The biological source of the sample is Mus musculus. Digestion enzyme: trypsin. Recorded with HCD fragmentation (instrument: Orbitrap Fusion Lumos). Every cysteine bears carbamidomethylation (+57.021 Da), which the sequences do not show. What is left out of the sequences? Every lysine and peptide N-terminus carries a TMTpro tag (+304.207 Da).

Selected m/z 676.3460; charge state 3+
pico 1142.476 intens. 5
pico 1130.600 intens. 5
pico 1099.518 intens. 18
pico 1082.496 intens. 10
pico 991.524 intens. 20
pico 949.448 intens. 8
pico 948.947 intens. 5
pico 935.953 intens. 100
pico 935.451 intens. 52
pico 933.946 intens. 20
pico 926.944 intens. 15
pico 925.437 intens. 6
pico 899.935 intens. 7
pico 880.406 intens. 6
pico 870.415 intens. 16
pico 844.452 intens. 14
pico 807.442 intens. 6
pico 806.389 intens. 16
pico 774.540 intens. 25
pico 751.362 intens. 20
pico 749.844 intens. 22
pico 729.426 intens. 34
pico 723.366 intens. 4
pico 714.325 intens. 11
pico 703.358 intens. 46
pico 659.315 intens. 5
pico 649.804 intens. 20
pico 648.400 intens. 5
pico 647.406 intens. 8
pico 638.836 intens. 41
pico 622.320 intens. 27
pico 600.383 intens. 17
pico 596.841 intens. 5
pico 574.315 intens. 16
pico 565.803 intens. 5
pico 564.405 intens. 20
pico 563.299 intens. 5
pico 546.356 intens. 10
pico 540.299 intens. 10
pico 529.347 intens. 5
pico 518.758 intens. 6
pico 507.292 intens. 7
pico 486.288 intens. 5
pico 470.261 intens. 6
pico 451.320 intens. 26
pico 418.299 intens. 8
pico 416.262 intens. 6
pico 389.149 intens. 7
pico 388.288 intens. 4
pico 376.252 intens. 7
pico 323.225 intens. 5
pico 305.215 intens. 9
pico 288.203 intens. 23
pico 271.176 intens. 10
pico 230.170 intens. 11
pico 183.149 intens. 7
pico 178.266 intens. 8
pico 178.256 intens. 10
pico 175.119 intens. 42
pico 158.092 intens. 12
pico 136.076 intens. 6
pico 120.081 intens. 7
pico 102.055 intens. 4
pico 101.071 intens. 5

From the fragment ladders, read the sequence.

Taking the precursor at m/z 676.3460 with its charge of 3+, we get a neutral mass of 2026.016 Da.

The y series is read from the C-terminus and starts from water plus a proton (19.018):
y1 175.119: +156.101 = R
y2 288.203: +113.084 = L/I
y3 416.262: +128.059 = Q
y4 529.347: +113.085 = L/I
y5 600.383: +71.036 = A
y6 729.426: +129.043 = E
y7 844.452: +115.026 = D
y8 991.524: +147.072 = F
From the last y ion to the intact peptide (MH+): 1035.50 = an unassigned stretch

b series | from N-terminus | start H+ (1.007):
b1 376.252: +375.245 = A with the terminal +304.21
b2 507.292: +131.040 = M
b3 622.320: +115.028 = D
b4 751.362: +129.042 = E
b5 880.406: +129.044 = E

From b 880.406, y 991.524 and the neutral mass: 156.10 = R

AMDEERFDEAIQLR matches; calculated mass 2026.011 Da. The masses do not tell L from I, so that choice is not read from the ladders.

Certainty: confident
Interpreted peaks: immonium Q (101.071), immonium E (102.055), immonium F (120.081), y1-NH3 (158.092), y1 (175.119), y2-NH3 (271.176), y2 (288.203), whole tag (305.215), b1 (376.252), y3 (416.262), b2 (507.292), b6++ (518.758), y4 (529.347), y9-NH3++ (565.803), y9++ (574.315), y5 (600.383), b3 (622.320), y10++ (638.836), b8++ (649.804), y11++ (703.358), b9++ (714.325), a4 (723.366), y6 (729.426), b10++ (749.844), b4 (751.362), b11++ (806.389), y7 (844.452), b12++ (870.415), b5 (880.406), y8 (991.524), y9-NH3 (1130.600)